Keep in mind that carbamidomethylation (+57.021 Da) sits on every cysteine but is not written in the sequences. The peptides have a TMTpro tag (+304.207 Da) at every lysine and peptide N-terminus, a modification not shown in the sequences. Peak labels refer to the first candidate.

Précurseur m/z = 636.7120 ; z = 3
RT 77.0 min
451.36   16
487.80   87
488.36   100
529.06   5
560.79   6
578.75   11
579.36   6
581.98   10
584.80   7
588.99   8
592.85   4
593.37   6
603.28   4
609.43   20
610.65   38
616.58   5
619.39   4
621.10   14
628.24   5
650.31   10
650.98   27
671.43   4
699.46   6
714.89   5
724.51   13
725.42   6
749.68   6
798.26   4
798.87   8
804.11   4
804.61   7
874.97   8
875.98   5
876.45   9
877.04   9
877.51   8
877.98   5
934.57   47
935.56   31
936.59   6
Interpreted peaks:
451.36 y1 +K
609.43 y3 +GT
934.57 y6 +PID
581.98 y8++ +ID
487.80 b5++
592.85 b7++ +PI
650.31 b8++ +D
619.39 a2
724.51 y4 or y10++
935.56 y6 isotope
Ranking:
- RWVIDPIDGTK | 0.98
Modified residues: only the fixed ones | Chemical formula: C75[13C]14H144N18[15N]4O23 | Monoisotopic mass: 1907.1126 Da | Matched intensity: 41% | Cleavages seen: 5 of 10 | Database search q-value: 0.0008 | Measured neutral mass: 1907.114 Da

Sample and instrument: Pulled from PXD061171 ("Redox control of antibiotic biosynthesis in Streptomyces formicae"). Species of origin: Streptomyces formicae. Sample conditions: material: whole-cell biomass; medium: SFM agar; time: 5 days growth. Proteolytic enzyme: trypsin. Peptides were fragmented with CID and the spectra were recorded on Orbitrap Eclipse. Fragment m/z values are accurate only to about 0.5.